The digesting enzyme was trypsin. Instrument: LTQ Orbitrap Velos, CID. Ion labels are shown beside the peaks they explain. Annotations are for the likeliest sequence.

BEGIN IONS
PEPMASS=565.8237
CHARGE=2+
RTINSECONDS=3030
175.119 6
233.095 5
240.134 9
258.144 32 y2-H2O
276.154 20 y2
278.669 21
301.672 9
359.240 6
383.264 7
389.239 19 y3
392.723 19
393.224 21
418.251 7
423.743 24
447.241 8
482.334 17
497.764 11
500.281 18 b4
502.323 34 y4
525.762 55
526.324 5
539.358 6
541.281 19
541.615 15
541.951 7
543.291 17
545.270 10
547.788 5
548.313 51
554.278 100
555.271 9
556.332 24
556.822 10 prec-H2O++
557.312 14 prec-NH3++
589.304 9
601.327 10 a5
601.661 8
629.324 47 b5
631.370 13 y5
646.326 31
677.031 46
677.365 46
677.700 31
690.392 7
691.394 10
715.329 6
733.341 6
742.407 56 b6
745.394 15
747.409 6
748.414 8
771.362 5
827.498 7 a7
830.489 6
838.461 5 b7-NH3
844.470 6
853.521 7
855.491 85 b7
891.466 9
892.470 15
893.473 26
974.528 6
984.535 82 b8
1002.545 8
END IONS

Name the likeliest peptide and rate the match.
1. RLTQ(+0.98)EILEK, probability 95%

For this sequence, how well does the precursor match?
Theoretical m/z 565.8244; mass error -1.3 ppm.

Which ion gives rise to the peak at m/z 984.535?
The peak at m/z 984.535 is b8: the first 8 residues (RLTQEILE), charge 1+.

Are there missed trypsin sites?
1 left uncut: after R1.

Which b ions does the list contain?
b4, b5, b6, b7 and b8.